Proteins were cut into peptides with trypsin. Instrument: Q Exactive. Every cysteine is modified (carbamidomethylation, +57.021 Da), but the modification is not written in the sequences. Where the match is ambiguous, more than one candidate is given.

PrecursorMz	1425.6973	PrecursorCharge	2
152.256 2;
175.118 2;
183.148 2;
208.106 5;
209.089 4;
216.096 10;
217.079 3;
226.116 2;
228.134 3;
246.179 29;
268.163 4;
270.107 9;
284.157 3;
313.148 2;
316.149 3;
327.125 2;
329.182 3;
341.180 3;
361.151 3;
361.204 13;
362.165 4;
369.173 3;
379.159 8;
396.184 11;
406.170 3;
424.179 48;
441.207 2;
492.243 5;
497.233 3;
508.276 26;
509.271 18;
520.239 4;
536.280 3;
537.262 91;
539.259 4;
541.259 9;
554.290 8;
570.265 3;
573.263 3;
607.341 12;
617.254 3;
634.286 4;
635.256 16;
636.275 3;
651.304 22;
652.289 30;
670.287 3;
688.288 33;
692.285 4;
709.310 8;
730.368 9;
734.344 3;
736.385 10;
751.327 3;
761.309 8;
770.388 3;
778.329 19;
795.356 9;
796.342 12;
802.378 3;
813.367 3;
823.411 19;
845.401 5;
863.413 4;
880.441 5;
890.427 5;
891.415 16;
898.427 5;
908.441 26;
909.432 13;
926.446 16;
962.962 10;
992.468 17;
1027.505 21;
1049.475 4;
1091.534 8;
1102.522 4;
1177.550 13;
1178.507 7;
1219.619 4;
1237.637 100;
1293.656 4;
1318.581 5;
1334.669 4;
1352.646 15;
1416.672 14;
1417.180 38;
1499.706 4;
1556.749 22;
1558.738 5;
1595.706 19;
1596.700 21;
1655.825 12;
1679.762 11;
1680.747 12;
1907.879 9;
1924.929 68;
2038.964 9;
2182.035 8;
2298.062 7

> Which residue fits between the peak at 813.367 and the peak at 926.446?
With a residue mass of 113.084, leucine or isoleucine (L/I) matches the gap of 113.079.

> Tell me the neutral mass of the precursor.
With 1.00728 as the proton mass, (m/z − 1.00728) × 2 = 2849.380 Da.

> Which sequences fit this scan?
QPTNLDGSLPGDVGFDPLGFSEVFDVK
Probability correct: 99%

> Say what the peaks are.
mz,ion
208.11,b2-H2O
209.09,b2-NH3
216.10,internal-TN
217.08,internal-SE
226.12,b2
228.13,internal-NL
246.18,y2
268.16,internal-LPG
270.11,internal-PGD
313.15,internal-PTN
316.15,internal-SEV
329.18,internal-TNL
361.20,y3
362.17,internal-VFD
369.17,internal-PGDV
424.18,b4-NH3
441.21,b4
508.28,y4
536.28,b5-H2O
537.26,b5-NH3
541.26,internal-PTNLD
554.29,b5
573.26,internal-PGDVGF
607.34,y5
651.30,b6-H2O
652.29,b6-NH3
709.31,b7-NH3
736.39,y6
795.36,b8-H2O
796.34,b8-NH3
813.37,b8
823.41,y7
908.44,b9-H2O
909.43,b9-NH3
926.45,b9
962.96,y18++
1027.51,y9
1091.53,y21++
1177.55,b12-H2O
1178.51,b12-NH3
1219.62,y11-H2O
1237.64,y11
1334.67,y12-H2O
1352.65,y26-H2O++
1416.67,prec-H2O++
1417.18,prec-NH3++
1499.71,y13
1556.75,y14
1595.71,b16-H2O
1596.70,b16-NH3
1655.83,y15
1907.88,y18-NH3
1924.93,y18
2182.04,y21

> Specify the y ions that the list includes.
y2, y3, y4, y5, y6, y7, y9, y11, y13, y14, y15, y18 and y21.

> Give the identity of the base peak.
mz=1237.637; ion=y11; description=the last 11 residues (PLGFSEVFDVK), charge 1+